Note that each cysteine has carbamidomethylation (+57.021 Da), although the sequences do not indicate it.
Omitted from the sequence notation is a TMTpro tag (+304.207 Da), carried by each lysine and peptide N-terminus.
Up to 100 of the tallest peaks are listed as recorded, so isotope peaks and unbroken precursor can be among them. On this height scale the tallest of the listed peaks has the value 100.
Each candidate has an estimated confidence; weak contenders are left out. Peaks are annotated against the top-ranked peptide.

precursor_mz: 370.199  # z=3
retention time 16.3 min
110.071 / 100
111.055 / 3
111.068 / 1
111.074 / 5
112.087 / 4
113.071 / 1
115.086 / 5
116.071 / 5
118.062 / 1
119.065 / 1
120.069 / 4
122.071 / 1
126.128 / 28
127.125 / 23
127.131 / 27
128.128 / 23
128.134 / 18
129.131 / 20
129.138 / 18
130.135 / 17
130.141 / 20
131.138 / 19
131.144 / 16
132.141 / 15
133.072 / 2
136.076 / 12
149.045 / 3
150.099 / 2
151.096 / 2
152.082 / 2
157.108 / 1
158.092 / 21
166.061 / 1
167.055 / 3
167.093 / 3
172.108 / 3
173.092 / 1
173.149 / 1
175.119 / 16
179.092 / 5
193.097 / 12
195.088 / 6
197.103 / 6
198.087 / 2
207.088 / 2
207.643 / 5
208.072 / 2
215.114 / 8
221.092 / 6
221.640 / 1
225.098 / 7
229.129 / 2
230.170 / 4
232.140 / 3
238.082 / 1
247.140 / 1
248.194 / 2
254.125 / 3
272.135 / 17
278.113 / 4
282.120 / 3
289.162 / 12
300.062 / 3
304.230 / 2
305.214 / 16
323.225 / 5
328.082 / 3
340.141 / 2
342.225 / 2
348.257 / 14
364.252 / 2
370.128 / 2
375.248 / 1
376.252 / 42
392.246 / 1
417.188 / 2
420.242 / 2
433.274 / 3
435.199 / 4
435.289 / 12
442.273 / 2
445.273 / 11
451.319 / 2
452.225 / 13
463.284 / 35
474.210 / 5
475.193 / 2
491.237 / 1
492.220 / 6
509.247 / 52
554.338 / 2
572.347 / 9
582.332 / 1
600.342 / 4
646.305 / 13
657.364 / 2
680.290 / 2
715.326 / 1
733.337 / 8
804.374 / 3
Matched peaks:
| m/z | ion |
|---|---|
| 110.071 | Imm-H |
| 111.074 | Imm-H isotope |
| 112.087 | Imm-R-NH3 |
| 126.128 | reporter ion |
| 127.125 | reporter ion |
| 127.131 | reporter ion |
| 128.128 | reporter ion |
| 128.134 | reporter ion |
| 129.131 | reporter ion |
| 129.138 | reporter ion |
| 130.135 | reporter ion |
| 130.141 | reporter ion |
| 131.138 | reporter ion |
| 131.144 | reporter ion |
| 132.141 | reporter ion |
| 136.076 | Imm-Y |
| 157.108 | y1-H2O |
| 158.092 | y1-NH3 |
| 167.093 | internal HG-CO |
| 175.119 | y1 |
| 193.097 | internal GY-CO |
| 195.088 | internal HG |
| 197.103 | internal SH-CO |
| 207.088 | internal SH-H2O |
| 215.114 | y2-NH3 |
| 221.092 | internal GY |
| 225.098 | internal SH |
| 232.140 | y2 |
| 272.135 | y3-NH3 |
| 278.113 | internal GYG |
| 282.120 | internal SHG |
| 289.162 | y3 |
| 305.214 | intact tag |
| 348.257 | a1 |
| 376.252 | b1 |
| 435.199 | y4-NH3 |
| 435.289 | a2 |
| 445.273 | b2-H2O |
| 452.225 | y4 |
| 463.284 | b2 |
| 492.220 | y5-NH3 |
| 509.247 | y5 |
| 572.347 | a3 |
| 582.332 | b3-H2O |
| 600.342 | b3 |
| 646.305 | y6 |
| 657.364 | b4 |
| 715.326 | y7-H2O |
| 733.337 | y7 |
Peptide candidates:
1. ASHGYGGR (99%)
PTMs: only the fixed ones | Formula: C41[13C]7H74N14[15N]2O14 | Explained intensity: 86% | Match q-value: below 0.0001 | From protein: Hematopoietic lineage cell-specific protein (Hcls1, P49710) | Species: Mus musculus | Order taken from the database: none

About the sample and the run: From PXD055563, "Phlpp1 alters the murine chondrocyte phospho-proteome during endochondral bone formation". organism=Mus musculus. Sample conditions: material: chondrocytes; extract: total protein (unenriched); fraction: 09. Protease for the digest: trypsin. Acquisition instrument: Orbitrap Fusion Lumos.